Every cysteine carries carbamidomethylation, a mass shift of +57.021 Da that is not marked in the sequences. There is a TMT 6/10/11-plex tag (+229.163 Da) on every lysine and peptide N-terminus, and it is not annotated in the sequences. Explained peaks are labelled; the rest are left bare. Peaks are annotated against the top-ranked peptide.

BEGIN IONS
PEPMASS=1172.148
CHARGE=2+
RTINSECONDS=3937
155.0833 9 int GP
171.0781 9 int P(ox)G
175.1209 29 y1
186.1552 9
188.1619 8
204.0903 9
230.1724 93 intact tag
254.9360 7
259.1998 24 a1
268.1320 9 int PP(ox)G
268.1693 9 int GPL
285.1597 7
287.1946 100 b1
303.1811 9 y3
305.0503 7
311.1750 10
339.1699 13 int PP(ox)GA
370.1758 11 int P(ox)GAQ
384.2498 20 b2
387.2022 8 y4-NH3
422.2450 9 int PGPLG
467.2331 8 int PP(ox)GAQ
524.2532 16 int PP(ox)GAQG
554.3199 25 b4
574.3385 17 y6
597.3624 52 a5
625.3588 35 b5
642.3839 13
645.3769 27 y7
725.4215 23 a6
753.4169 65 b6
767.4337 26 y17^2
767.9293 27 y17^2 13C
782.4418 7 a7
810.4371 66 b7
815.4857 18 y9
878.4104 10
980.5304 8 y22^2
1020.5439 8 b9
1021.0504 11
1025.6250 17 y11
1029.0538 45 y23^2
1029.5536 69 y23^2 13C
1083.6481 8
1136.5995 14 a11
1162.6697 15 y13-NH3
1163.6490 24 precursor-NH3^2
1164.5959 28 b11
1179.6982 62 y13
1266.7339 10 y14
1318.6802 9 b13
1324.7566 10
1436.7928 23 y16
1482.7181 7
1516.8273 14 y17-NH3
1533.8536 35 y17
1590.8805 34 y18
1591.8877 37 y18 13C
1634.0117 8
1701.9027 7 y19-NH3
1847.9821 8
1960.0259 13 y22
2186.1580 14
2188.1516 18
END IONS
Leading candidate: GPP(ox)GAQGPP(ox)GSPGPLGIAGLTGAR [leaning]
Precursor neutral mass: 2342.281 Da

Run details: Recorded for this sample: organism: Mus musculus; material: skin; treatment: vehicle (propylene glycol, ethanol, water); time: 1 week; fraction: 4. Peptides were generated by digestion with trypsin. The peptide ions were fragmented by HCD; the mass spectrometer was Q Exactive.